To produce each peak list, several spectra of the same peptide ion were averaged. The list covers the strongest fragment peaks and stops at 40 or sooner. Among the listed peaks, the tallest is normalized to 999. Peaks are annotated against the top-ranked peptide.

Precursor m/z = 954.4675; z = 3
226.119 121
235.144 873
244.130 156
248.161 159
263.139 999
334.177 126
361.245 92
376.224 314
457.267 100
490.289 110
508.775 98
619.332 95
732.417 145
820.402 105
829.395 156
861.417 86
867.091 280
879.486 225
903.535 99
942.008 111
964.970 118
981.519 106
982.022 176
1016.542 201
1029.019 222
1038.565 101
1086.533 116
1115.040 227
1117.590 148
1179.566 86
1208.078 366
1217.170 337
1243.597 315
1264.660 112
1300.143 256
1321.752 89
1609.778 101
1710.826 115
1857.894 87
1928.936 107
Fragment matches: 248.161: y2 +TK; 361.245: y3 +L; 490.289: y4 +E; 619.332: y5 +E; 732.417: y6 +L; 879.486: y7 +F; 1016.542: y8 +H; 508.775: y8^2; 1117.590: y9 +T; 1264.660: y10 +F; 1609.778: y13 +SEE; 1710.826: y14 +T; 1857.894: y15 +F; 1928.936: y16 +A; 964.970: y16^2; 1029.019: y17^2 +K; 1086.533: y18^2 +N(+0.98); 1115.040: y19^2 +G; 1179.566: y20^2 +E; 1208.078: y21^2 +G; 1243.597: y22^2 +A; 829.395: y22^3; 1300.143: y23^2 +L; 867.091: y23^3; 263.139: b2 +YV; 376.224: b3 +L; 235.144: a2; 244.130: internal N(+0.98)K
Best match: YVLAGEGN(+0.98)KAFTSEEFTHFLEELTK (0.99)
Modified residues: deamidation on N8; Formula: C131H193N29O43; Calculated monoisotopic mass: 2860.3807 Da; Share of listed intensity explained: 80%; Bonds covered: 20 of 24; Order not fixed by the main ion series: Y1-V2, S13-E15, T24-K25

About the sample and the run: The sample was sourced from Escherichia coli. Peptide fragmentation: HCD.